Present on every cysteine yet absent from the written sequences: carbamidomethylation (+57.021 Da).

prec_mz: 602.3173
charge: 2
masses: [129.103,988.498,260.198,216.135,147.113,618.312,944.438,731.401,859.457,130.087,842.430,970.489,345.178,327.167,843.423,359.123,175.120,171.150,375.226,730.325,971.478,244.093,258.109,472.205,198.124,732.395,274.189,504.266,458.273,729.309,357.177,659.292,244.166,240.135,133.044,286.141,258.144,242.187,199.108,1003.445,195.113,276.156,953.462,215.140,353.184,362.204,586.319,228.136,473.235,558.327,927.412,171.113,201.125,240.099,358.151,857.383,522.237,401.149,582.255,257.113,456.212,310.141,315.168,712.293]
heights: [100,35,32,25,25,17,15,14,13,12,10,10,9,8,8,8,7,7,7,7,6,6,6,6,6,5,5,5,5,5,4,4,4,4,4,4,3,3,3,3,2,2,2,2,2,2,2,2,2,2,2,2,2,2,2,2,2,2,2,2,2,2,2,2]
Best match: SKEQINEDIK 99%
Monoisotopic mass: 1202.6143 Da
Error: +4.8 ppm
Explained intensity: 80%
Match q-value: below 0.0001
Neutral mass: 1202.620 Da
Order not shown by the fragments: S1-K2
Fragment matches: 129.103 = y1-18; 130.087 = y1-17; 147.113 = y1; 198.124 = b2-18; 199.108 = b2-17; 216.135 = b2; 228.136 = internal IN; 240.099 = internal EQ-18; 240.135 = internal KE-18; 242.187 = y2-18; 244.093 = internal NE; 258.109 = internal EQ; 258.144 = internal KE; 260.198 = y2; 327.167 = b3-18; 345.178 = b3; 357.177 = internal INE; 359.123 = internal NED; 375.226 = y3; 456.212 = b4-17; 472.205 = internal INED; 473.235 = b4; 504.266 = y4; 558.327 = a5; 586.319 = b5; 618.312 = y5; 731.401 = y6; 842.430 = y7-17; 859.457 = y7; 927.412 = b8-17; 944.438 = b8; 970.489 = y8-18; 971.478 = y8-17; 988.498 = y8

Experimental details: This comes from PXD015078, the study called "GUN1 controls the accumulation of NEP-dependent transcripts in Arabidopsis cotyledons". Organism: Arabidopsis thaliana. Soluble protein extracts from 6-day-old seedlings grown on plates with or without the plastid translation inhibitor lincomycin were analysed by DDA proteomics to find chloroplast transit peptide fragments. Wild type and gun1 mutants were compared; the runs here are wild type (Col-0) only. Soluble proteins from ground 6 DAS seedlings in HEPES buffer, short SDS-PAGE, in-gel trypsin digestion; nanoLC on a 40 cm C18 column, 60 min gradient, Q Exactive HF DDA (top 30). Experimental condition: strain: Col-0; genotype: wild type; material: seedlings (cotyledons); treatment: none (no lincomycin); time: 6 days after sowing; extract: soluble protein fraction. Proteolysis was carried out with trypsin.